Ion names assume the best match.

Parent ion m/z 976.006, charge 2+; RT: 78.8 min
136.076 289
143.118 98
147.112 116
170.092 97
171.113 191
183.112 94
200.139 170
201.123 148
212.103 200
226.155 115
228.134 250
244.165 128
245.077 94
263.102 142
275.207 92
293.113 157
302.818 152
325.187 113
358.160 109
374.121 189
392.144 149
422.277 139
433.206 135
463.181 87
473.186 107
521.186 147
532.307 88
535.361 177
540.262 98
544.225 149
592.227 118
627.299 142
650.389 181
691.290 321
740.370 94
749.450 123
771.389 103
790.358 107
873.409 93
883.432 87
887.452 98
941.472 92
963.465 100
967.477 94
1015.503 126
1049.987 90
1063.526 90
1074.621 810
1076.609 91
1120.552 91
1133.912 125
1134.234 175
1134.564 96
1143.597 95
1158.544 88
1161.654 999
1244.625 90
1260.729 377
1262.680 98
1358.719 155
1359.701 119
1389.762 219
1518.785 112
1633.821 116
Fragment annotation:
m/z 147.112: y_1
m/z 275.207: y_2
m/z 422.277: y_3
m/z 535.361: y_4
m/z 650.389: y_5
m/z 749.450: y_6
m/z 1074.621: y_9
m/z 1161.654: y_10
m/z 1260.729: y_11
m/z 1389.762: y_12
m/z 1518.785: y_13
m/z 1633.821: y_14
m/z 171.113: b_2
m/z 433.206: b_4
m/z 691.290: b_6
m/z 790.358: b_7
m/z 143.118: a_2
m/z 967.477: parent-NH3²⁺
m/z 245.077: DE internal
m/z 263.102: FD internal
m/z 358.160: EEV internal
m/z 374.121: DEE internal
m/z 392.144: FDE internal
m/z 463.181: AFDE internal
m/z 473.186: DEEV internal
m/z 521.186: FDEE internal
m/z 540.262: PEVVD internal
Suggested sequence: VAFDEEVSPEVVDIFKK
How sure: 0.99
Modifications: none; Molecular formula: C90H139N19O29; Theoretical neutral mass: 1949.9986 Da; Intensity explained: 55%; Bond coverage: 13 of 16; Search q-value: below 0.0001; Precursor neutral mass: 1949.997 Da

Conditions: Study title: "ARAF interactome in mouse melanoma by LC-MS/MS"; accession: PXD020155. The material is from Mus musculus. Experimental condition: strain: NRAS-mutated mouse melanoma cells; material: cultured melanoma cells; medium: HAM F-12 with 10% fetal bovine serum; extract: anti-ARAF immunoprecipitation, on-bead tryptic digest. The peptides result from digestion with trypsin. Recorded with HCD fragmentation (instrument: Q Exactive HF-X).